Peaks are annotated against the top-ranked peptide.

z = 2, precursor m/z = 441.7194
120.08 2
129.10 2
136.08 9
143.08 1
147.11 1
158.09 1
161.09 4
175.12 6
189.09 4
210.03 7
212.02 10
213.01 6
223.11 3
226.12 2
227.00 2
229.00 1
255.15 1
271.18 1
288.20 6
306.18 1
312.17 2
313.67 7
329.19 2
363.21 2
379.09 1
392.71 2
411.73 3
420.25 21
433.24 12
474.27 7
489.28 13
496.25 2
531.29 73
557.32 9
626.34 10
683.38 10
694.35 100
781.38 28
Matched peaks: 175.12: y1 +R | 288.20: y2 +L | 474.27: y4 +GE | 531.29: y5 +G | 694.35: y6 +Y | 781.38: y7 +S | 189.09: b2 +TS | 158.09: y1-NH3 | 271.18: y2-NH3 | 161.09: a2 | 136.08: Imm-Y
Best match: TSYGGELR
Reliability: 0.99
Could also be: nothing close
Mods: none
Error: -0.1 ppm
Share of listed intensity explained: 64%
Bonds covered: 6 of 7
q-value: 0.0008
Taxon: Homo sapiens
Cleavage: one end was not made by the enzyme

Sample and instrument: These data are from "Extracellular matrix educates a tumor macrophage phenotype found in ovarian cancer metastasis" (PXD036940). Source species: Homo sapiens. The study asks whether the tumor extracellular matrix directly educates tumor-associated macrophage phenotypes in ovarian cancer omental metastasis. Patient metastatic tissues were decellularized, and their ECM composition was profiled by ECM-focused proteomics; these profiles were grouped into ECM composition groups and related to disease score and immune cell counts. Monocytes were then cultured on the decellularized tissues. Proteins were proteolysed with trypsin. Mass spectrometer used: Q Exactive.